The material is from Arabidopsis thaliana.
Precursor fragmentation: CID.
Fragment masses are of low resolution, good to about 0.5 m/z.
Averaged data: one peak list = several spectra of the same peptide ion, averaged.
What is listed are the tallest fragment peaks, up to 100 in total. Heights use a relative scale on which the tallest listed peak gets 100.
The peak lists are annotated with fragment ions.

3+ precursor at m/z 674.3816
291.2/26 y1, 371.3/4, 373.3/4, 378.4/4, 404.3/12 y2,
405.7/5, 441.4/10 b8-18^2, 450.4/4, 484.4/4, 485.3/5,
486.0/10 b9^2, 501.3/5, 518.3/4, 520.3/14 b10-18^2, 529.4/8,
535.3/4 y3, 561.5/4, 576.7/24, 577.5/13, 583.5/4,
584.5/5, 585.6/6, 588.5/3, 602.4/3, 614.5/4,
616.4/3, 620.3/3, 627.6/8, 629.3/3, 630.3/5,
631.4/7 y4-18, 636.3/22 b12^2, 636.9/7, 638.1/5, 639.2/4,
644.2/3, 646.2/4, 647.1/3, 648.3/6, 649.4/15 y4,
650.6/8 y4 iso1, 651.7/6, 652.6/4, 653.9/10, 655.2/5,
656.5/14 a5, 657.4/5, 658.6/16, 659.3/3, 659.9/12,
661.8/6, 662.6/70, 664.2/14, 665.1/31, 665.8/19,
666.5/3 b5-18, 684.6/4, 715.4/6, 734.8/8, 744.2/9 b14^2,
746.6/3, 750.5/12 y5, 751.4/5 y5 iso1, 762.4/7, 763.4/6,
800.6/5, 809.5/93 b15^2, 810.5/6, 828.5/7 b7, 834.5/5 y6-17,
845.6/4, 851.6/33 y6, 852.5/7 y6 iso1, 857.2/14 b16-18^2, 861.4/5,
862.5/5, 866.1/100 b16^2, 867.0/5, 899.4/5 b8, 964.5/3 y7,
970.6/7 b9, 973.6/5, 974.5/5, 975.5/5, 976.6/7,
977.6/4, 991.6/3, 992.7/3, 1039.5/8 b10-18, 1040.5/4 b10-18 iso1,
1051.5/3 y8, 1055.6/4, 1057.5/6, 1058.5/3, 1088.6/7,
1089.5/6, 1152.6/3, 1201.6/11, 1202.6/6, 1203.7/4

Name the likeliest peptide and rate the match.
[+144.1021]-IQLGQGSAASITTNMLK[+144.1021]
Probability: 0.99

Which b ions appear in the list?
b7, b8, b9, b12, b14, b15 and b16.

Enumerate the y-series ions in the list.
y1, y2, y3, y4, y5, y6, y7 and y8.

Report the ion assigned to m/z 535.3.
Ion: y3. m/z: 535.3. Corresponds to the last 3 residues (MLK), charge 1+.

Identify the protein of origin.
Mitochondrial dicarboxylate/tricarboxylate transporter DTC (DTC, Q9C5M0), residues 42 to 58.